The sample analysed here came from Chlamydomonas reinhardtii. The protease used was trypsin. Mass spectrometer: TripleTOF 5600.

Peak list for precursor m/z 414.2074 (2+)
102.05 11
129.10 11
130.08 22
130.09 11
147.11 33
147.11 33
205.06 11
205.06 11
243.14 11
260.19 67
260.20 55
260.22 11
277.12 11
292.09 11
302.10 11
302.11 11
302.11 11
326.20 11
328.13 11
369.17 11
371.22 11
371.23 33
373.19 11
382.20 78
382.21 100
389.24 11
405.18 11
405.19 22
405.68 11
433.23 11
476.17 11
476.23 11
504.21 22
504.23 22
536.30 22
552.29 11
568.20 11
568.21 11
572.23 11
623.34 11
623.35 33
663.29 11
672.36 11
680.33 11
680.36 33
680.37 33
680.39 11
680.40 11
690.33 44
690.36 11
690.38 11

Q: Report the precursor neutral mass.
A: The value is 826.400 Da, the product of (m/z − 1.00728) and 2.

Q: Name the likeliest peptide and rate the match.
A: M(ox)GSFELK
Match confidence: 99%

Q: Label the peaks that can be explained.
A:
382.20,parent-CH4SO^2
260.20,y2
147.11,y1
371.23,y3-H2O
680.36,y6
405.19,parent-H2O^2
504.21,b5-CH4SO
536.30,y4
205.06,b2
292.09,b3
389.24,y3
405.68,parent-NH3^2
568.20,b5
623.34,y5
663.29,b6-H2O

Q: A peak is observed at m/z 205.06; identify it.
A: That's b2 at m/z 205.06, in other words the first 2 residues (MG), charge 1+.

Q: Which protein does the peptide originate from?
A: Lipoyl-binding domain-containing protein (CHLRE_01g037850v5, A0A2K3E776), residues 84 to 90.

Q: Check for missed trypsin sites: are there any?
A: None.

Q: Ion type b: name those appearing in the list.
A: b2, b3 and b5.